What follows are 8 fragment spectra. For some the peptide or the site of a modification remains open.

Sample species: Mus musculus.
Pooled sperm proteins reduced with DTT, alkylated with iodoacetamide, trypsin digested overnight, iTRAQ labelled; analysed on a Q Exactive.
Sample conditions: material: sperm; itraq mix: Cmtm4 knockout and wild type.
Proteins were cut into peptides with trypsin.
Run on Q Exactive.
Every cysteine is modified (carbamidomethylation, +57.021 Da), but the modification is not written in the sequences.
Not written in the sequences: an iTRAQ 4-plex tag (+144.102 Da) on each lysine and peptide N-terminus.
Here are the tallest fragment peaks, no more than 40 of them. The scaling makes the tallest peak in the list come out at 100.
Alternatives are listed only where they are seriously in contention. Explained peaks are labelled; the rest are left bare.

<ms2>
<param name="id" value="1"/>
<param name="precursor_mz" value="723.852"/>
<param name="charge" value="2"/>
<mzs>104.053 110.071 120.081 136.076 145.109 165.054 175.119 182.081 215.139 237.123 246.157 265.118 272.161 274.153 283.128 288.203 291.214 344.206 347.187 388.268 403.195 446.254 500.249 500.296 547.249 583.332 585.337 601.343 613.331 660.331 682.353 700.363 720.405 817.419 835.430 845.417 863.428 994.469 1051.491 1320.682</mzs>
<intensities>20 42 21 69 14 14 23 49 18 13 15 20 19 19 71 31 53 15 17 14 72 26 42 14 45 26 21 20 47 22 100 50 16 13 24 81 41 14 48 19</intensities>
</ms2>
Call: not identified

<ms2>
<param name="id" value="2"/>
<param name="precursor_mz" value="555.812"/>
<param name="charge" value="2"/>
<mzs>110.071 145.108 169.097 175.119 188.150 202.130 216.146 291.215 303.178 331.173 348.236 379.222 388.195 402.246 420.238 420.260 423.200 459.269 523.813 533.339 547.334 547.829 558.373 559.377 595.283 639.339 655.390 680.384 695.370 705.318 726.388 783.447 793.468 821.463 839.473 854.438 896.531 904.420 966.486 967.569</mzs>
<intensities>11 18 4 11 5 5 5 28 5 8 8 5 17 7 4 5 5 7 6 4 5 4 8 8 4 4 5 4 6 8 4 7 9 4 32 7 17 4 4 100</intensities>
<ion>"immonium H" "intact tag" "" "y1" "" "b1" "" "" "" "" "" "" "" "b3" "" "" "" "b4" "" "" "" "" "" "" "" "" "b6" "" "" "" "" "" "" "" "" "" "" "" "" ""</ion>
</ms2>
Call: GVTGPVHSGR 70%; alternatively GEVGFQGK via the M+1 peak 15%

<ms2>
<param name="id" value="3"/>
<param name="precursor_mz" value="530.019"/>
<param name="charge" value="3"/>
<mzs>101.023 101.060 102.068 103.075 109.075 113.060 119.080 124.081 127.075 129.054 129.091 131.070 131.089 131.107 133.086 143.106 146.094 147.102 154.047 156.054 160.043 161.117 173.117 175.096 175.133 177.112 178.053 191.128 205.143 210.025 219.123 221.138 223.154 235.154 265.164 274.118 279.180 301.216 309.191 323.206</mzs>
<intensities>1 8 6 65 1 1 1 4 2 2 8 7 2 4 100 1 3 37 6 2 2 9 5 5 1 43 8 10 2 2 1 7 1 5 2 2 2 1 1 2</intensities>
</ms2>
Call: no confident match

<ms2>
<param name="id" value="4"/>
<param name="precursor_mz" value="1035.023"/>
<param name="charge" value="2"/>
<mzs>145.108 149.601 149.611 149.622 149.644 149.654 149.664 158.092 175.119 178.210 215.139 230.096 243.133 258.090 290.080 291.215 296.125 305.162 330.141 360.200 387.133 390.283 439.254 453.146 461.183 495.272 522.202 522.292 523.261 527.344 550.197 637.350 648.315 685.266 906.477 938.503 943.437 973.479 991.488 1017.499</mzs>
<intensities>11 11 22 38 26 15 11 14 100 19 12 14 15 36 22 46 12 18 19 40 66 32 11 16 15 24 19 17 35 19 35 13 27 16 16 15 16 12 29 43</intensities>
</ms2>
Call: no reliable match

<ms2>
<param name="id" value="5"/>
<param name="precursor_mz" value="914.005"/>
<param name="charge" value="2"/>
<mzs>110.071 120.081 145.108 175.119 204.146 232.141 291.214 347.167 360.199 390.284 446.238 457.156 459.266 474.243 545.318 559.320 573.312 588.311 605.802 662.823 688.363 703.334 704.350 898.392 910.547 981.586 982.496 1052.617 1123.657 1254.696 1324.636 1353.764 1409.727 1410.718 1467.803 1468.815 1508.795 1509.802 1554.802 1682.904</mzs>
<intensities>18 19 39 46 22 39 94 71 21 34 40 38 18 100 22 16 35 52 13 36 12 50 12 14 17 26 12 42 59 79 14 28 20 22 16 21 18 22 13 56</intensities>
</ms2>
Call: no confident match

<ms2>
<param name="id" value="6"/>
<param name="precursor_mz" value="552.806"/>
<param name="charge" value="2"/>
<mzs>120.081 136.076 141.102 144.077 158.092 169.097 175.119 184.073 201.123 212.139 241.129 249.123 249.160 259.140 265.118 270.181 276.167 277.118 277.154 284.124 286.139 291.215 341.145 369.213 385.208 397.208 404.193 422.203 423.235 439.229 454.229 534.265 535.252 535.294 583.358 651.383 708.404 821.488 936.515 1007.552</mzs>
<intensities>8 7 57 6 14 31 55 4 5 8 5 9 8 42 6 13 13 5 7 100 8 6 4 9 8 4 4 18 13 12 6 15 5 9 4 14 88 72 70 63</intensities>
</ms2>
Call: unassigned

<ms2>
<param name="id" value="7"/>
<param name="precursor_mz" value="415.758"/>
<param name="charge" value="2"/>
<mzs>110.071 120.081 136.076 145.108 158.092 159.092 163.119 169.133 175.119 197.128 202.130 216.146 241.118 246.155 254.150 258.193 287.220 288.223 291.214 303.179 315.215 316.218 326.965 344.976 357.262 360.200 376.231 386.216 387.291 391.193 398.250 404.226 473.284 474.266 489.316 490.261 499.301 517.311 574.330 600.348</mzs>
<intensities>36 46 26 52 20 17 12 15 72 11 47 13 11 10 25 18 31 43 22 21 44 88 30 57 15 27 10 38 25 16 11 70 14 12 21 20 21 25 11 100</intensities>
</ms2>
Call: no reliable match

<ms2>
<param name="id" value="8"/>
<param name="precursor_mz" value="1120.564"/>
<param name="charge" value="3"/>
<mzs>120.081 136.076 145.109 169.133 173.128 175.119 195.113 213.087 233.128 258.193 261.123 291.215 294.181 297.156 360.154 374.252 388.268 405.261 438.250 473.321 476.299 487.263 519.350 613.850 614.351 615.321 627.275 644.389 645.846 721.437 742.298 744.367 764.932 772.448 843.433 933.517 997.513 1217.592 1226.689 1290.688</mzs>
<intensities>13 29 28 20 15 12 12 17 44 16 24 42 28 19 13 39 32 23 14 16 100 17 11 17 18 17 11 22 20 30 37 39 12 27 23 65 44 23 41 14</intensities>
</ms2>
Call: unidentified